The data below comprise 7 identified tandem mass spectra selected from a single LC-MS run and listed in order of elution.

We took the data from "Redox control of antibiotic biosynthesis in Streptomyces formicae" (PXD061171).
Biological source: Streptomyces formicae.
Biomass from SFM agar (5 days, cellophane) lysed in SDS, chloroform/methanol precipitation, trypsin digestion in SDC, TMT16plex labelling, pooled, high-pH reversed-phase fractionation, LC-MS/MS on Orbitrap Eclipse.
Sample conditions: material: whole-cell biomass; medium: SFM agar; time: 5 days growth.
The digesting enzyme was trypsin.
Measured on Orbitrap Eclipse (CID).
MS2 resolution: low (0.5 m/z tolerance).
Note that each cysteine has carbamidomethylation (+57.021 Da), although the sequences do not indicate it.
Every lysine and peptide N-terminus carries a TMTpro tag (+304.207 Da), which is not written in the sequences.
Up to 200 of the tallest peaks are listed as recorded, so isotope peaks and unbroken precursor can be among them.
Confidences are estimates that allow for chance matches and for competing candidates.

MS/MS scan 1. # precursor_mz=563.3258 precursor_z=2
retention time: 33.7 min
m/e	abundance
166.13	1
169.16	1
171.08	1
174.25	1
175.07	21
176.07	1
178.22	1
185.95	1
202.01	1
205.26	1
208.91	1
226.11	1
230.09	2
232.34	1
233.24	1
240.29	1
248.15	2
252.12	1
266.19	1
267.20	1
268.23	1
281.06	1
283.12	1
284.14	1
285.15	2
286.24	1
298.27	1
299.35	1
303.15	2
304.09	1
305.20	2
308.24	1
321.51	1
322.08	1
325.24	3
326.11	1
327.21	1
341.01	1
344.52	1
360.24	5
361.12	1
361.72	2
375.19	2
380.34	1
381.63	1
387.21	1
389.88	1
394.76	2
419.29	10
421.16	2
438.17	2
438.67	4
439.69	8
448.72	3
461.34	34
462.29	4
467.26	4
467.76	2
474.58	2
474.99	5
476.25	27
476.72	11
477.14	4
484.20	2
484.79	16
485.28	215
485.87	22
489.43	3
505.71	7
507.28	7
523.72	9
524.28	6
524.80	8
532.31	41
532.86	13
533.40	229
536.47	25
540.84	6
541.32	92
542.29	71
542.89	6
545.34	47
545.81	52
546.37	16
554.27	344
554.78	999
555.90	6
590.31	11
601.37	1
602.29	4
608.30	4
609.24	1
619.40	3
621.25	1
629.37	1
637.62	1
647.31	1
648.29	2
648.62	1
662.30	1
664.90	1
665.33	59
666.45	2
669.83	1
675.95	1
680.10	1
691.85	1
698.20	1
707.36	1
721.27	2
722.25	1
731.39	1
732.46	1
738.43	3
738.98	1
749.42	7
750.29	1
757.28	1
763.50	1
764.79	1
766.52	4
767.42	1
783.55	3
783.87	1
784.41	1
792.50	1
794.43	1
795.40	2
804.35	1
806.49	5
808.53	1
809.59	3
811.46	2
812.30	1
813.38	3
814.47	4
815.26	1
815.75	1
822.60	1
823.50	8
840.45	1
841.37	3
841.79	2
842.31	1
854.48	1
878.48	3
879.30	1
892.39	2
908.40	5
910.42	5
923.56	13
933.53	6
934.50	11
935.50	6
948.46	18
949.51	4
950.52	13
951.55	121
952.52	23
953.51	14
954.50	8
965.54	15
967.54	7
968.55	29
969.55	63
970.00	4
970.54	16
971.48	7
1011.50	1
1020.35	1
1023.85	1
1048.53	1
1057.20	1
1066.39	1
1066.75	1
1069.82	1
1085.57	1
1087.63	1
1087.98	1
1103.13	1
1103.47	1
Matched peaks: 175.07 -> y1, 665.33 -> y6, 461.34 -> b1, 951.55 -> b6, 476.25 -> b6(2+), 554.78 -> precursor-H2O(2+), 462.29 -> b1+i, 666.45 -> y6+i, 952.52 -> b6+i
Hits: {"RGTFGQR": "very likely"}
Mass error: -0.4 ppm | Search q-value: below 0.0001 | Precursor neutral mass: 1124.637 Da

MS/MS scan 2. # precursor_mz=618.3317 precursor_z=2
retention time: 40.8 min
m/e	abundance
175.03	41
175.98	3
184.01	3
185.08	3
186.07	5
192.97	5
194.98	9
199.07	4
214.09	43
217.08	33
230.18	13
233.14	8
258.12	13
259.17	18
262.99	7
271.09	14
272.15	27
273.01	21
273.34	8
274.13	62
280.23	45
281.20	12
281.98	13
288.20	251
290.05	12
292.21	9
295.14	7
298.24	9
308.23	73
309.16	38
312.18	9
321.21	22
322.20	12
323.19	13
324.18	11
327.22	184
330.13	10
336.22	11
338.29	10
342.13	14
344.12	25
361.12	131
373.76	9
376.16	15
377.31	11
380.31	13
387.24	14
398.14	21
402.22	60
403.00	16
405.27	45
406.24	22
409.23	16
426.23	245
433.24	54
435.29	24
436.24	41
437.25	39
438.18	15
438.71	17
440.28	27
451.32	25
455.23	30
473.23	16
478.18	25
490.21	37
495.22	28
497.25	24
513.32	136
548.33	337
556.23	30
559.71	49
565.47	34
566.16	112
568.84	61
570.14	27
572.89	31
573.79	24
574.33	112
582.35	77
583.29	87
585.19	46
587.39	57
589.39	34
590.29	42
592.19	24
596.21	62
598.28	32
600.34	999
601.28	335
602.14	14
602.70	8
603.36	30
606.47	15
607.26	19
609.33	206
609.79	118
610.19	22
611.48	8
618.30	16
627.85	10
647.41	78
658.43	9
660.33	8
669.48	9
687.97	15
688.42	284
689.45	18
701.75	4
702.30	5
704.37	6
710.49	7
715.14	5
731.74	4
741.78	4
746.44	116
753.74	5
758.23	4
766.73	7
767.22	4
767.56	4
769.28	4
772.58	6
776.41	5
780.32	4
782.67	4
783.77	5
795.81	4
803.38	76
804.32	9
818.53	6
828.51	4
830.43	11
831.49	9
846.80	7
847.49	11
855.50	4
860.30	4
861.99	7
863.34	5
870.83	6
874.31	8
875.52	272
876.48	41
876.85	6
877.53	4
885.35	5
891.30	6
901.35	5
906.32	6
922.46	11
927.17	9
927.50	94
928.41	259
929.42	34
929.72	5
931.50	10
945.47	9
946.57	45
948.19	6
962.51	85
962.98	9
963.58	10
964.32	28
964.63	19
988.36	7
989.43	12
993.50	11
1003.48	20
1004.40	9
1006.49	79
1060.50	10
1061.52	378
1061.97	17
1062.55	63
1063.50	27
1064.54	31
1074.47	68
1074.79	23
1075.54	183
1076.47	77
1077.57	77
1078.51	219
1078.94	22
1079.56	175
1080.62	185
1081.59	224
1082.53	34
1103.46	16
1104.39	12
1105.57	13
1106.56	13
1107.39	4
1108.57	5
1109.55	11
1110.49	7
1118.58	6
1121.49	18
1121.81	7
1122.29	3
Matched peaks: 361.12 -> y3, 490.21 -> y4, 589.39 -> y5, 688.42 -> y6, 803.38 -> y7, 402.22 -> y7(2+), 433.24 -> b1, 548.33 -> b2, 647.41 -> b3, 746.44 -> b4, 875.52 -> b5, 946.57 -> b6, 1061.52 -> b7, 272.15 -> y2-H2O, 405.27 -> a1, 609.33 -> precursor-H2O(2+), 689.45 -> y6+i, 804.32 -> y7+i, 876.48 -> b5+i
Hits: {"QDVVEADR": "near certain"}
Mass error: +0.8 ppm | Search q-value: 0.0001 | Source protein: Spermidine synthase (KY5_1026c, A0A291Q3J9) | Precursor neutral mass: 1234.649 Da

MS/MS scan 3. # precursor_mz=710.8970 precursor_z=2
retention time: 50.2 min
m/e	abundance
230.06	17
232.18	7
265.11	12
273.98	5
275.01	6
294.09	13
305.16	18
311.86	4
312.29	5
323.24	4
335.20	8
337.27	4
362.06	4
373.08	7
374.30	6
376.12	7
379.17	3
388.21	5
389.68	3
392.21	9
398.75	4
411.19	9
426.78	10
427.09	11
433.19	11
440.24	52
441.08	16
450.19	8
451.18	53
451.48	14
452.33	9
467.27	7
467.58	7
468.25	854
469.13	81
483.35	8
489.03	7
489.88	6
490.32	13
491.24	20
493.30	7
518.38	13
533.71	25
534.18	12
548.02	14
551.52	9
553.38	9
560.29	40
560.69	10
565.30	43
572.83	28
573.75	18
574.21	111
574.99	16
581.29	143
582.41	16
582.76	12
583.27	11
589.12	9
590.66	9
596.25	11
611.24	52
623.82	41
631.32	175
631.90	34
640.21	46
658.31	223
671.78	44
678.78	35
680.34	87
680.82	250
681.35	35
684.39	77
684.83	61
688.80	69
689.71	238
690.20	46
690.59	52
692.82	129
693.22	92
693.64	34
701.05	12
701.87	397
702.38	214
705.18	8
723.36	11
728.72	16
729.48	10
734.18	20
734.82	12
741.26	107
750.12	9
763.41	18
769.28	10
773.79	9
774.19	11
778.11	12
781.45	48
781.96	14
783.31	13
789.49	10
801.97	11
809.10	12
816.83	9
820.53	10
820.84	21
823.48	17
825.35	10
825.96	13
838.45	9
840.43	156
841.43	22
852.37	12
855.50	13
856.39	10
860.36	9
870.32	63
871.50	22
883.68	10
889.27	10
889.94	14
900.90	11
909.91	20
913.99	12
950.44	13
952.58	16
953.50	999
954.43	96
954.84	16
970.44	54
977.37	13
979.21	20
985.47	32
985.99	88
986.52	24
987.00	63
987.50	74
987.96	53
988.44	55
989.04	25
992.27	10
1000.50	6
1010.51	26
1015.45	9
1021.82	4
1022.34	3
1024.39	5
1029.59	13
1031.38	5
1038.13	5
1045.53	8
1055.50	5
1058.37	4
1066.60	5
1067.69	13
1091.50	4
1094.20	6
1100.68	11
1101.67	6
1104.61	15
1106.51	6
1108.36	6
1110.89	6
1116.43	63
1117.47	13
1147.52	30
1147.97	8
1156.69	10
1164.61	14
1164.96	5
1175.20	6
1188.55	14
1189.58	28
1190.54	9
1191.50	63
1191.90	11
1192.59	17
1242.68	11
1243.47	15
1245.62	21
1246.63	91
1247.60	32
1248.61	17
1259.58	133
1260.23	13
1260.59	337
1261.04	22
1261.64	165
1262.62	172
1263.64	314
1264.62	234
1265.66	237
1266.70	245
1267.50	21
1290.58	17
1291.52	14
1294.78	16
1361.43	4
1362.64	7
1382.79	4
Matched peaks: 640.21 -> y6, 741.26 -> y7, 840.43 -> y8, 953.50 -> y9, 581.29 -> b2, 680.34 -> b3, 781.45 -> b4, 1010.51 -> b7, 1147.52 -> b8, 574.21 -> b8(2+), 1246.63 -> b9, 451.18 -> y4-NH3, 565.30 -> y5-H2O, 440.24 -> a1, 468.25 -> y4 or b1, 701.87 -> precursor-H2O(2+), 582.41 -> b2+i, 841.43 -> y8+i, 954.43 -> y9+i, 1247.60 -> b9+i
Hits: {"YIVTGDGHVR": "near certain"}
Mass error: -0.0 ppm | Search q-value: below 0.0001 | Source protein: Gamma-glutamyl phosphate reductase (proA, A0A291Q8B3) | Precursor neutral mass: 1419.779 Da

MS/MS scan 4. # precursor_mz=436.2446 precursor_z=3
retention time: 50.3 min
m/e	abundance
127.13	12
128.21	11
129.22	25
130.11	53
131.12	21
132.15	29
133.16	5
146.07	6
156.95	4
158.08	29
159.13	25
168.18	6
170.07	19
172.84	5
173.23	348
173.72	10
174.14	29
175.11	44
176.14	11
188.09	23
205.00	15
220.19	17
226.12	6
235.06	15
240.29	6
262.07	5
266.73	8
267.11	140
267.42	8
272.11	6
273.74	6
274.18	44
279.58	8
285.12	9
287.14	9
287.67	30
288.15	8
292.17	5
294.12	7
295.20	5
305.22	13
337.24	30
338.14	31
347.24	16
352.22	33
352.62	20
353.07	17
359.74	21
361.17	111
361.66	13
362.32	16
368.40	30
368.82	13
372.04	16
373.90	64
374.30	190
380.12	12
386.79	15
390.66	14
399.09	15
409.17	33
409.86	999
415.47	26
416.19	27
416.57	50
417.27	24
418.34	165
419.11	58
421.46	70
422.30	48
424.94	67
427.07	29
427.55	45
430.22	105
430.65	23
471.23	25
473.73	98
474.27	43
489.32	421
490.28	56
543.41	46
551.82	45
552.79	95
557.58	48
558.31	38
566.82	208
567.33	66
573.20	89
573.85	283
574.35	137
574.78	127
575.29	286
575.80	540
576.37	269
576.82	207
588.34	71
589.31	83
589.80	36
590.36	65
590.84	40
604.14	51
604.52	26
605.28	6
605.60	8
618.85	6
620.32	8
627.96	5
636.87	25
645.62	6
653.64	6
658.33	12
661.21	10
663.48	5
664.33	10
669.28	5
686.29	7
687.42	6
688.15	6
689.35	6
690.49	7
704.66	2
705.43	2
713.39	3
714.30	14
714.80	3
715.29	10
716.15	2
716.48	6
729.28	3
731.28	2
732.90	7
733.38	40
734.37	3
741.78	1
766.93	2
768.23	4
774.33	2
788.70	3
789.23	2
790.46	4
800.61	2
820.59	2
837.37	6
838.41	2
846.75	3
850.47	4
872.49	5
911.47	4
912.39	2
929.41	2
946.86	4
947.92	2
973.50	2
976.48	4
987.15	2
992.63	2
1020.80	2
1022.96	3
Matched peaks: 175.11 -> y1, 361.17 -> y2, 489.32 -> y3, 733.38 -> y5, 418.34 -> b1, 574.35 -> b2, 409.86 -> b4(2+), 473.73 -> b5(2+), 566.82 -> b6(2+), 158.08 -> y1-NH3, 471.23 -> y3-H2O, 430.22 -> precursor-H2O(3+), 490.28 -> y3+i, 734.37 -> y5+i
Hits: {"LREDQWR": "near certain"}
Mass error: +0.4 ppm | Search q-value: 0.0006 | Source protein: DNA 3'-5' helicase (KY5_5947c, A0A291QHP7) | Precursor neutral mass: 1305.712 Da

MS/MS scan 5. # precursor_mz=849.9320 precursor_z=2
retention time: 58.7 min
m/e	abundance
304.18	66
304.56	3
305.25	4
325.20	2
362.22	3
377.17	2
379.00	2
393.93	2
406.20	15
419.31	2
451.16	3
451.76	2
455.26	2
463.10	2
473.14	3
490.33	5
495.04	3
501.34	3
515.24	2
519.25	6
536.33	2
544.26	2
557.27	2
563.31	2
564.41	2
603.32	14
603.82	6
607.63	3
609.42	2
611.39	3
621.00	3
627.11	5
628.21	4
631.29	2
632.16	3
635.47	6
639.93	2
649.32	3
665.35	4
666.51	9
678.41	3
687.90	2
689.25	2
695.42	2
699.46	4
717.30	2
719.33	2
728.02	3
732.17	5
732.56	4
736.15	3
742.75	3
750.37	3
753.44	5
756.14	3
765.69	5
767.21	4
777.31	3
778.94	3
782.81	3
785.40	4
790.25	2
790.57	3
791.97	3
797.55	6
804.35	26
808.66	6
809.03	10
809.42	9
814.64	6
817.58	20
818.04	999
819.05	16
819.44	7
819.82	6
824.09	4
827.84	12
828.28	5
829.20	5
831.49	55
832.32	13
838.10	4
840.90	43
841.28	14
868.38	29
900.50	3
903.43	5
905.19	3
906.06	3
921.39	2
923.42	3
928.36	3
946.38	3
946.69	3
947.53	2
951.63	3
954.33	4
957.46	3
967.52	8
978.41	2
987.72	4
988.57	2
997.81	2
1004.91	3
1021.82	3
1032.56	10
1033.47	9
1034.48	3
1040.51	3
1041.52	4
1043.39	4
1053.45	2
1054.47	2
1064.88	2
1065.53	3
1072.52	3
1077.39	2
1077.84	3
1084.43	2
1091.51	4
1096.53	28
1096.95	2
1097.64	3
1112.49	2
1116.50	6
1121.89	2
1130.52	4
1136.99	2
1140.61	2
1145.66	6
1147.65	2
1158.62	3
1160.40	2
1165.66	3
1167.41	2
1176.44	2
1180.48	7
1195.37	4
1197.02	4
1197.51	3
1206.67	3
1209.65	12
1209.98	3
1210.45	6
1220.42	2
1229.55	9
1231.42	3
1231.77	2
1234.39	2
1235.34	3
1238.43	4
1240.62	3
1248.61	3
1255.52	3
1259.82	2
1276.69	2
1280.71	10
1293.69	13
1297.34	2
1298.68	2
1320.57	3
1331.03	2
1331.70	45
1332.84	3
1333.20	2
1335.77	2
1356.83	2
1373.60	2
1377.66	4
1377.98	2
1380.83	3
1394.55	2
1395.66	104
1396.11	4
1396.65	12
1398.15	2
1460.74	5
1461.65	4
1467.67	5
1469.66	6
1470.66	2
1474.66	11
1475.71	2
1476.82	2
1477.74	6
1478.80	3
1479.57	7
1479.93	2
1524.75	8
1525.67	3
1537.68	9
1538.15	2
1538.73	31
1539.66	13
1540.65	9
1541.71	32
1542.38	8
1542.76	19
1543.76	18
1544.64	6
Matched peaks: 304.18 -> y2, 831.49 -> y7, 868.38 -> b5, 1096.53 -> b7, 1395.66 -> b10, 840.90 -> precursor-H2O(2+), 832.32 -> y7+i
Hits: {"TLM(ox)SDVEIADER": "very likely"}
Mass error: +1.6 ppm | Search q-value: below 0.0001 | Precursor neutral mass: 1697.849 Da

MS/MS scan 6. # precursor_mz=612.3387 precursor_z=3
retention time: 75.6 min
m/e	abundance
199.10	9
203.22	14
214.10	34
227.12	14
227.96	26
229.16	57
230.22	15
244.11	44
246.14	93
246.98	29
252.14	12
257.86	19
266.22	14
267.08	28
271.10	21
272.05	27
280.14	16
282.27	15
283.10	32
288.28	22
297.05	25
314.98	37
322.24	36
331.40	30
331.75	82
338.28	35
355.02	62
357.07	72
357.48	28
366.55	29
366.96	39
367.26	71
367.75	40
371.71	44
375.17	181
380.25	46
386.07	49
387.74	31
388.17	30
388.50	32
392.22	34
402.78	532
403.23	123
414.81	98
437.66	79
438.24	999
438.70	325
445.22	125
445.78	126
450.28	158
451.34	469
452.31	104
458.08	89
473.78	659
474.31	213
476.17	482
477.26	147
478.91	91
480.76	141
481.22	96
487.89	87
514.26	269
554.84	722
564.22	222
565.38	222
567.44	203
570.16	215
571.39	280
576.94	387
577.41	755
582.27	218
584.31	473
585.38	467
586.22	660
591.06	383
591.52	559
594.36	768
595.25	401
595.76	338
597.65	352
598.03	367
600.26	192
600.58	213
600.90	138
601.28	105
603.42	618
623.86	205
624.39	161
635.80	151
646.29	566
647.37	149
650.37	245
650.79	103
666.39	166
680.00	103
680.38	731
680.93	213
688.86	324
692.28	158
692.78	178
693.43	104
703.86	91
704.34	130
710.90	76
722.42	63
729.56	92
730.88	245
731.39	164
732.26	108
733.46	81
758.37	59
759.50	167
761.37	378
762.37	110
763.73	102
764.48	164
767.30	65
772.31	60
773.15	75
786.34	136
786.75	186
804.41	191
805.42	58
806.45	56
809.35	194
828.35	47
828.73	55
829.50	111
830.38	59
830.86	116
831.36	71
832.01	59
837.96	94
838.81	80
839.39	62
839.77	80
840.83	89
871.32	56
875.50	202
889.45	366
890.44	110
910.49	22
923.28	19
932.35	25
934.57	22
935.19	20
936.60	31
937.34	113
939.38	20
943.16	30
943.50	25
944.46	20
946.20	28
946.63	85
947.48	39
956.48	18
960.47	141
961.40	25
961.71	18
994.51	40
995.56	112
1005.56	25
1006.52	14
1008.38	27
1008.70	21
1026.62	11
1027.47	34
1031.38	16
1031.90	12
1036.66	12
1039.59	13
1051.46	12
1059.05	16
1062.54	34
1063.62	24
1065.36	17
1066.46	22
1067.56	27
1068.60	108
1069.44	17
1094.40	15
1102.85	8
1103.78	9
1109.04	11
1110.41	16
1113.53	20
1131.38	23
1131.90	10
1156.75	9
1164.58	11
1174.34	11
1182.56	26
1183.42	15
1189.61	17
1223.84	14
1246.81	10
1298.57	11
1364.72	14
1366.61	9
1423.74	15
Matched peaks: 246.14 -> y2, 375.17 -> y3, 476.17 -> y4, 646.29 -> y6, 761.37 -> y7, 889.45 -> y8, 445.22 -> y8(2+), 960.47 -> y9, 480.76 -> y9(2+), 635.80 -> y13(2+), 565.38 -> b2, 804.41 -> b5, 875.50 -> b6, 946.63 -> b7, 473.78 -> b7(2+), 595.76 -> b9(2+), 623.86 -> b10(2+), 680.38 -> b11(2+), 730.88 -> b12(2+), 830.86 -> b14(2+), 571.39 -> y5-H2O, 586.22 -> b9-H2O(2+), 477.26 -> y4+i, 647.37 -> y6+i, 762.37 -> y7+i, 805.42 -> b5+i, 890.44 -> y8+i, 947.48 -> b7+i, 961.40 -> y9+i
Hits: {"LFPAAAAQDGITEAR": "very likely"}
Mass error: +1.8 ppm | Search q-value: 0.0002 | Source protein: Putative phosphotransferase (KY5_2295c, A0A291Q746) | Precursor neutral mass: 1833.994 Da

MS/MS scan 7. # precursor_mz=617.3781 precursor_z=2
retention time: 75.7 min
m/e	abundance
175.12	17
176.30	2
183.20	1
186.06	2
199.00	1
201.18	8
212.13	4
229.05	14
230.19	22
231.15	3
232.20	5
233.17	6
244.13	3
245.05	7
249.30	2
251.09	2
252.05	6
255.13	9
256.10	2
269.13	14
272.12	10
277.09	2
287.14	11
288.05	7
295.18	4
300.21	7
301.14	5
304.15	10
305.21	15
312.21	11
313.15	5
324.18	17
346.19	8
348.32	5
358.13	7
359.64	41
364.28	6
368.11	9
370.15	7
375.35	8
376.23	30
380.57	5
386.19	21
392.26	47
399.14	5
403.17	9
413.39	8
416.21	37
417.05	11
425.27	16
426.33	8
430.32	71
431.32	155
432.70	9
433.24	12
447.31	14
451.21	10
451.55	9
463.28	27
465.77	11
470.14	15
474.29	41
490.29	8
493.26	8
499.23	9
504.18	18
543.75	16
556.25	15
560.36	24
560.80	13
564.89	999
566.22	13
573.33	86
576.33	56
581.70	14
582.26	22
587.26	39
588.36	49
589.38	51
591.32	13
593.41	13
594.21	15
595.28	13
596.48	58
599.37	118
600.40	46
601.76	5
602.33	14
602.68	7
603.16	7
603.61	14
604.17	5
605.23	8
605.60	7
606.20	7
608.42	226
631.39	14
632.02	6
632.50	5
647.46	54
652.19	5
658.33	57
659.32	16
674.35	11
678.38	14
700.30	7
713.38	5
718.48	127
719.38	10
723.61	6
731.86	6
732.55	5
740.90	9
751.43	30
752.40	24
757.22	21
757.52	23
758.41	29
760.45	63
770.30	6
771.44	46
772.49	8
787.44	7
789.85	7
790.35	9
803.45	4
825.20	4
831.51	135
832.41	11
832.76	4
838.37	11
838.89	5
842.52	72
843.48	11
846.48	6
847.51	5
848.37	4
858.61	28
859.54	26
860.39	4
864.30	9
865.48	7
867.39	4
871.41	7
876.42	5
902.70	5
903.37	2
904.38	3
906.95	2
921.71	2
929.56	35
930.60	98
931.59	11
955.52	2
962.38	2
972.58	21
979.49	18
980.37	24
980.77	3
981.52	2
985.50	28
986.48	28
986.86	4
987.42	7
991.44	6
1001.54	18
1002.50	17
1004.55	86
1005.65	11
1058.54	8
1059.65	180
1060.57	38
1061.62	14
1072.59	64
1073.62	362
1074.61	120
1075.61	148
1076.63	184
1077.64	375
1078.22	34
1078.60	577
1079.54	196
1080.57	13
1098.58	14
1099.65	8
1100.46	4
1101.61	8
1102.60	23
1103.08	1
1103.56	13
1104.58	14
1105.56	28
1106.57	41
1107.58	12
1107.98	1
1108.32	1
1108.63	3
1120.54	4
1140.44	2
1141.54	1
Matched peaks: 587.26 -> y5, 658.33 -> y6, 771.44 -> y7, 842.52 -> y8, 392.26 -> b1, 463.28 -> b2, 576.33 -> b3, 647.46 -> b4, 718.48 -> b5, 831.51 -> b6, 930.60 -> b7, 1059.65 -> b8, 608.42 -> precursor-H2O(2+), 659.32 -> y6+i, 719.38 -> b5+i, 772.49 -> y7+i, 832.41 -> b6+i, 843.48 -> y8+i, 931.59 -> b7+i, 1060.57 -> b8+i
Hits: {"SALAALVER": "very likely"}
Mass error: +0.3 ppm | Precursor neutral mass: 1232.742 Da